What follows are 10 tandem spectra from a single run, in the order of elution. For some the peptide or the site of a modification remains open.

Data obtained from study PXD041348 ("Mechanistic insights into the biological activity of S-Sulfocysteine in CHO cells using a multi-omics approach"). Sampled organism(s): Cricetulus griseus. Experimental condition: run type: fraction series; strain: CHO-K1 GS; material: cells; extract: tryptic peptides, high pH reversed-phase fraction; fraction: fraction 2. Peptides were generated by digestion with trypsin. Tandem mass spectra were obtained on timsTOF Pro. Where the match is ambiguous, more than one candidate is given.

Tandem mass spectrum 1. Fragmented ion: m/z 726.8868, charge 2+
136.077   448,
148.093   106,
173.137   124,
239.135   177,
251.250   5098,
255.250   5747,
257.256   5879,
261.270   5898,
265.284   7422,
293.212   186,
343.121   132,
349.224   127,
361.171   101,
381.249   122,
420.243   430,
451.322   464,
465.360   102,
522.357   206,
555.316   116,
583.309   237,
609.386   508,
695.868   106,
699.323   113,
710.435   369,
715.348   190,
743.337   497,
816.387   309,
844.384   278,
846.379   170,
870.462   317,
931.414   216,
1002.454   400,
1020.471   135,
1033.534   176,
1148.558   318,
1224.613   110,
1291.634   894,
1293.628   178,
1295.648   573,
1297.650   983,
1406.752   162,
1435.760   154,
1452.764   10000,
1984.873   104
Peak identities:
y1 +K(+304.21) 451.32
y2 +A 522.36
y3 +S 609.39
y4 +T 710.44
y5 +C(+57.02) 870.46
y6 +Y 1033.53
b1 +(+304.21)-D 420.24
b2 +Y 583.31
b3 +C(+57.02) 743.34
b4 +T 844.38
b5 +S 931.41
b6 +A 1002.45
a2 555.32
a3 715.35
a4 816.39
parent 1452.76
immonium Y 136.08
First choice: (+304.21)-DYC(+57.02)TSAK(+304.21) (90%)

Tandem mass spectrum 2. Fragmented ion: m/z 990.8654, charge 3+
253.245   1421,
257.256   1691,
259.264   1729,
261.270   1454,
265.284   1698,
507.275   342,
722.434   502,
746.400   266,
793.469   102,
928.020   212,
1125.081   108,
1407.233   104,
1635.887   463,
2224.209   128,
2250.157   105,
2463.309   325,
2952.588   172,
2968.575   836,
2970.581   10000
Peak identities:
y4 722.43
y5 +A 793.47
y13++ 928.02
b2 +(+304.21)-SD 507.28
b5 +PAA 746.40
b11 1635.89
b18++ 1125.08
parent 2970.58
First choice: (+304.21)-SDPAAPASDSK(+304.21)PSSAEAAPSSK(+304.21) (90%)

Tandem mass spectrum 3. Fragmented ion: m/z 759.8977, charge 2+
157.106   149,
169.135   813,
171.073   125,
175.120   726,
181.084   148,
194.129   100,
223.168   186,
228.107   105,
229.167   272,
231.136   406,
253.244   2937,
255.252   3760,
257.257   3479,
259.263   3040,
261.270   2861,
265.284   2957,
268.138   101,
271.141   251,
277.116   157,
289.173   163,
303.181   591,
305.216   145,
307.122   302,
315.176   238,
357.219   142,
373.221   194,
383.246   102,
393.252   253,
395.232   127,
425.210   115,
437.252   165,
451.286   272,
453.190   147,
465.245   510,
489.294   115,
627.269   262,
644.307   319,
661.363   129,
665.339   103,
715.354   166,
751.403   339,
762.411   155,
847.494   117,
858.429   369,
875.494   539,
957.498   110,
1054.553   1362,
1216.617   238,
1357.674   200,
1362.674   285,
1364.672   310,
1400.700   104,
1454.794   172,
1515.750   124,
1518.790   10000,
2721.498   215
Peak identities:
y1 +R 175.12
y2 +Q 303.18
y5 +PED 644.31
y7 +TI 858.43
y8 +V 957.50
y9 +P 1054.55
b1 +(+304.21)-C(+57.02) 465.25
b3 +PV 661.36
b4 +T 762.41
b5 +I 875.49
b8 +PED 1216.62
y5-NH3 627.27
a1 437.25
parent 1518.79
cleaved tag 305.22
First choice: (+304.21)-C(+57.02)PVTIPEDQR (90%)

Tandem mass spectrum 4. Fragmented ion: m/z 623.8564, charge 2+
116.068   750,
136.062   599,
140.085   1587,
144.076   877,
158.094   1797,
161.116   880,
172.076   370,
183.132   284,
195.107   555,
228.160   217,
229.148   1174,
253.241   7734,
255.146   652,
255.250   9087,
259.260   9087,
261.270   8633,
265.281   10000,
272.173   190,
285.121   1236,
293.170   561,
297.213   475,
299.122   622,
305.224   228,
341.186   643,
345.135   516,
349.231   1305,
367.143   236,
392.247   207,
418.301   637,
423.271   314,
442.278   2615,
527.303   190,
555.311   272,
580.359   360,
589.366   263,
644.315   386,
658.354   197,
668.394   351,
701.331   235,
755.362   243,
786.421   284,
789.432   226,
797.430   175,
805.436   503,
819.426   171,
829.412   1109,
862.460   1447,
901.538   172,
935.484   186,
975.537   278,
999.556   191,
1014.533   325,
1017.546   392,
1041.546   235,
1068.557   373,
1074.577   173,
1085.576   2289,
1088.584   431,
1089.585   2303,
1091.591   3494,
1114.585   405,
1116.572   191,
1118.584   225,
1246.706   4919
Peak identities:
y2 +PR 272.17
y4 +GL 442.28
y6 +TD 658.35
y8 +GN 829.41
b1 +(+304.21)-L 418.30
b3 +GN 589.37
b5 +TD 805.44
b6 +G 862.46
b7 +L 975.54
y1-NH3 158.09
y2-NH3 255.15
y7-NH3 755.36
parent 1246.71
First choice: (+304.21)-LGNTDGLPR (90%)

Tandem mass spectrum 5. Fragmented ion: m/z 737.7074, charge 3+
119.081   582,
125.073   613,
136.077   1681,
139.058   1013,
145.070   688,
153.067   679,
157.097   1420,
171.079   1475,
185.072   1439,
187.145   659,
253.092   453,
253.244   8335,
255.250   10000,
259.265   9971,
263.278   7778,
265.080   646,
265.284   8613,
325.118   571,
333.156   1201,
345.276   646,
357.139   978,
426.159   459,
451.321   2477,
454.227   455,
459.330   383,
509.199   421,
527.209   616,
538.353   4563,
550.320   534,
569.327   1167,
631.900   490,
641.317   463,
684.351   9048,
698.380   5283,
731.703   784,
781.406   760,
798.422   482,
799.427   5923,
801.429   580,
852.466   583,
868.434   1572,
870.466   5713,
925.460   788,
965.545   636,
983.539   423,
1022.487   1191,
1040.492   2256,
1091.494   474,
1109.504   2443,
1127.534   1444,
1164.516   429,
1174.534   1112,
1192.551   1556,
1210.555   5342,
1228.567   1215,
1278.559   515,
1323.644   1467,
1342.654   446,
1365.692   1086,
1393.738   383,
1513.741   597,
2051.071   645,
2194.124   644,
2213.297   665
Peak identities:
y1 +K(+304.21) 451.32
y2 +S 538.35
y3 +C(+57.02) 698.38
y4 +T 799.43
y5 +A 870.47
y6 +L 983.54
b2 +(+304.21)-TY 569.33
b3 +D 684.35
b4 +P 781.41
b5 +S 868.43
b6 +G 925.46
b7 +D 1040.49
b8 +S 1127.53
b9 +T 1228.57
b12 +LAT 1513.74
y5-H2O 852.47
y6-H2O 965.55
b7-H2O 1022.49
b8-H2O 1109.50
b9-H2O 1210.56
b10-H2O 1323.64
parent-H2O+++ 731.70
internal DPSG 357.14
immonium Y 136.08
First choice: (+304.21)-TYDPSGDSTLATC(+57.02)SK(+304.21) (99%)

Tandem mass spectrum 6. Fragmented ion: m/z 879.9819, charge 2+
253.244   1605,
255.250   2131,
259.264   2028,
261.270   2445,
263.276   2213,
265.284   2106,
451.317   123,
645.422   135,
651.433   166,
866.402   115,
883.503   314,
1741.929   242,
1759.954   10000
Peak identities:
y1 +K(+304.21) 451.32
y3 +SL 651.43
b5 866.40
First choice: (+304.21)-DSAC(+57.02)QLESLK(+304.21) (90%)

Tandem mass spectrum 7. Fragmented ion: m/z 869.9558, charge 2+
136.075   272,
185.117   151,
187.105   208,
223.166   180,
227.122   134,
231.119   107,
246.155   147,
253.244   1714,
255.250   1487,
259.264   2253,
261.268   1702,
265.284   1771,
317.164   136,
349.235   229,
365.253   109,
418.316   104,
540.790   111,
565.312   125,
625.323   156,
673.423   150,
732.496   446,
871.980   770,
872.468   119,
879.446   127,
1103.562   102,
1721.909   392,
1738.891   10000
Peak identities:
y2 +AR 246.16
y10 1103.56
parent 1738.89
First choice: (+304.21)-MEAQDVTSVIDAR (60%) or something else (40%)

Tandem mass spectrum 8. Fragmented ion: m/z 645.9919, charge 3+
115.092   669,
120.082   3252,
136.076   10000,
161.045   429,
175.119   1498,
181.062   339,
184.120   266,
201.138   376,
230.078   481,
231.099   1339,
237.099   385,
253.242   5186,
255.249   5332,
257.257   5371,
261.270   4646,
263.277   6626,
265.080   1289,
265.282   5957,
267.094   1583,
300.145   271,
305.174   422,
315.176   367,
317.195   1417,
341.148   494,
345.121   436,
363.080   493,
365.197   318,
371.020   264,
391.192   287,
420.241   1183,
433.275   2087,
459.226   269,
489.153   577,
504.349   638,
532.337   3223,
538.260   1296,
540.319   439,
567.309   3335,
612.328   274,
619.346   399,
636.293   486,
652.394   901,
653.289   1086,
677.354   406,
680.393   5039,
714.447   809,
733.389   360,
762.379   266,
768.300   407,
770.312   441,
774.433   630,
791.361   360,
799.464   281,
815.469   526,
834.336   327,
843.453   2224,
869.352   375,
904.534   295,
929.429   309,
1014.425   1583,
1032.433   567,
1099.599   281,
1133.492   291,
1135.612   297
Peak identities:
y1 +R 175.12
y3 +TD 391.19
y4 +F 538.26
y5 +D 653.29
y7 +TD 869.35
y8 +Y 1032.43
b1 +(+304.21)-Q 433.28
b2 +V 532.34
b5 +IC(+57.02)V 904.53
y8-H2O 1014.43
a2 504.35
immonium F 120.08
immonium Y 136.08
First choice: (+304.21)-QVIC(+57.02)VYTDDFTDR (90%)

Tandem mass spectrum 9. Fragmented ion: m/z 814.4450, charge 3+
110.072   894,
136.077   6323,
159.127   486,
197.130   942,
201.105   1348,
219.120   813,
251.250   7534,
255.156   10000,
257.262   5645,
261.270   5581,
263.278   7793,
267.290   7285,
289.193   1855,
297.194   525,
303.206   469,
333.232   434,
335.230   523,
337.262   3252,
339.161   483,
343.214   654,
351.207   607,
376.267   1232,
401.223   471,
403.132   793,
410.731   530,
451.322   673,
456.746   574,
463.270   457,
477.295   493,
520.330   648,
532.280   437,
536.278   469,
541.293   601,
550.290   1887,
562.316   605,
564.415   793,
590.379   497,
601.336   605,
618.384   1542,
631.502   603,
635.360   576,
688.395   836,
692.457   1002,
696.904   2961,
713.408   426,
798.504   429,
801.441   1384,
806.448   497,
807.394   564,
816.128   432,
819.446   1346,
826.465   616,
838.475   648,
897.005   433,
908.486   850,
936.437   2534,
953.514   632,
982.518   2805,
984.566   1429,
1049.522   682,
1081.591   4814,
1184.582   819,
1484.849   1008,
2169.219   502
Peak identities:
y1 +K(+304.21) 451.32
y2 +L 564.42
y3 +Q 692.46
y5 +YE 984.57
y9++ 696.90
b3 +(+304.21)-AVC(+57.02) 635.36
b6 +GED 936.44
b7 +L 1049.52
y9-NH3++ 688.40
immonium Y 136.08
First choice: (+304.21)-AVC(+57.02)GEDLPPLTYEQLK(+304.21) (90%)

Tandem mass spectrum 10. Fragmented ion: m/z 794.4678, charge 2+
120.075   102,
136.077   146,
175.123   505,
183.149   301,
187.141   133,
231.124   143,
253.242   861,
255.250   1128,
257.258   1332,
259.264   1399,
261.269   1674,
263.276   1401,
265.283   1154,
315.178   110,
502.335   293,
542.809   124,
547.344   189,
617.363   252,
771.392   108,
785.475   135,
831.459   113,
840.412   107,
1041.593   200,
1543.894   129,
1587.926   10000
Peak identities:
y4 502.34
y5 +D 617.36
y7 +VD 831.46
y9 +PL 1041.59
b2 +(+304.21)-LE 547.34
parent 1587.93
First choice: (+304.21)-LEPLVDDLTLR (90%)